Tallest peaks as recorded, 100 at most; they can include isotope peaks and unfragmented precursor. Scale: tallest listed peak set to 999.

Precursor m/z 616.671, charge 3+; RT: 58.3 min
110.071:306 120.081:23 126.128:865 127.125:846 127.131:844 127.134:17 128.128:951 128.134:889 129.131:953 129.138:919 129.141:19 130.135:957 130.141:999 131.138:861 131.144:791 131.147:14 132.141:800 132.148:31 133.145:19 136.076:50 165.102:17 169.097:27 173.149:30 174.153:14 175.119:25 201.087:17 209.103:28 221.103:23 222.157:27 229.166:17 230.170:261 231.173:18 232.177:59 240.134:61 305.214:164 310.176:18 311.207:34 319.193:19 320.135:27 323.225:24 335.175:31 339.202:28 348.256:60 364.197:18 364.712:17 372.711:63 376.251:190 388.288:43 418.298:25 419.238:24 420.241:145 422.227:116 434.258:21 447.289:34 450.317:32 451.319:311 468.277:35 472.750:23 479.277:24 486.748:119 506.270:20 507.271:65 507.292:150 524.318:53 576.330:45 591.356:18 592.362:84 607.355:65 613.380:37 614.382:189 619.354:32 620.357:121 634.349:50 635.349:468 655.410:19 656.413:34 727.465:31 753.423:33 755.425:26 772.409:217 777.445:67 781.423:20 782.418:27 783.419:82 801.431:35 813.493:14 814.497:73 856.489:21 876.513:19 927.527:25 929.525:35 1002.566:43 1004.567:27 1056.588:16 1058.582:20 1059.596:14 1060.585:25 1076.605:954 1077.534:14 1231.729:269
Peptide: [TMTpro]-AMQHAEVYYK[TMTpro]
P(correct): 99%
PTMs: a TMTpro tag on the N-terminus and a TMTpro tag on K10 | Theoretical neutral mass: 1846.9897 Da | Share of listed intensity explained: 79% | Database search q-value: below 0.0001 | Protein: Protein PBDC1 (Pbdc1, Q9D0B6) | Taxon: Mus musculus
Assigned peaks: 130.14 [reporter ion], 130.14 [reporter ion], 129.13 [reporter ion], 128.13 [reporter ion], 129.14 [reporter ion], 128.13 [reporter ion], 126.13 [reporter ion], 131.14 [reporter ion], 127.13 [reporter ion], 127.13 [reporter ion], 132.14 [reporter ion], 131.14 [reporter ion], 635.35 [b3], 451.32 [y1], 110.07 [H immonium], 772.41 [b4], 376.25 [b1], 614.38 [y2], 305.21 [tag ion], 507.29 [b2], 486.75 [b6^2], 422.23 [b5^2], 777.45 [y3], 607.36 [a3], 348.26 [a1], 136.08 [Y immonium], 132.15 [reporter ion], 209.10 [HA internal], 1058.58 [y6-18], 129.14 [reporter ion], 133.15 [reporter ion], 876.51 [y4], 201.09 [AE internal], 127.13 [reporter ion], 131.15 [reporter ion]

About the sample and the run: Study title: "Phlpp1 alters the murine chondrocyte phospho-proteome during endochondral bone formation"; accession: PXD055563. Species sampled: Mus musculus. Sample conditions: material: chondrocytes; extract: total protein (unenriched); fraction: 06. Digestion was done with trypsin. For these measurements the instrument was Orbitrap Fusion Lumos.